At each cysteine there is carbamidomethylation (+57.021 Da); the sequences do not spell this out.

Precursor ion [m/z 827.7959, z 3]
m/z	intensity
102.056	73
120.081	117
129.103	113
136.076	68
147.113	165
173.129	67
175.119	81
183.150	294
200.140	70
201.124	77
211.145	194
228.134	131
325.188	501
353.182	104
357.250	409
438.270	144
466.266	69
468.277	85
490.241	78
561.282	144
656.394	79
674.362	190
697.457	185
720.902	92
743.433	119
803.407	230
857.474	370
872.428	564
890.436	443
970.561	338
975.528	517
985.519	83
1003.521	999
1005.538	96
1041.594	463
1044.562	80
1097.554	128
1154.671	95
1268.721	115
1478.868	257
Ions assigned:
147.113: y1 +K
357.250: y3 +PI
656.394: y6 +GLE
743.433: y7 +S
857.474: y8 +N
970.561: y9 +L
1041.594: y10 +A
1154.671: y11 +L
1268.721: y12 +N
1478.868: y14 +PI
490.241: b4
561.282: b5 +A
674.362: b6 +L
803.407: b7 +E
890.436: b8 +S
1003.521: b9 +I
720.902: b13^2
129.103: y1-18
468.277: y4-18
872.428: b8-18
985.519: b9-18
975.528: a9
173.129: internal-SI-28
183.150: internal-IP-28
200.140: internal-IN-28
201.124: internal-SI
211.145: internal-IP
228.134: internal-IN
325.188: internal-PIN
438.270: internal-IPIN
102.056: imm(E)
120.081: imm(F)
Top hit: RFADALESIPINLALNSGLEPIK
Match probability: 99%
Alternative assignments: none in contention
Modified residues: none
Monoisotopic mass: 2480.3639 Da
Precursor error: +0.8 ppm
Explained intensity: 90%
Bond coverage: 15 of 22
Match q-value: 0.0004
From protein: T-complex protein 1 subunit epsilon (Tb11.01.5860, Q382B2)
Organism: Trypanosoma brucei
Observed mass: 2480.366 Da
Residues the ladder does not order: R1-D4, P10-I11, G18-E20, P21-I22

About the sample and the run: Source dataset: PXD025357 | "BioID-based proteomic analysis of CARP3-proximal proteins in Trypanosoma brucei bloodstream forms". Organism: Trypanosoma brucei. Sample conditions: material: cells; time: bloodstream form. The digest was prepared with trypsin. Acquisition instrument: Q Exactive. The peak lists were processed by MaxQuant, which moves fragments of known charge to their 1+ m/z.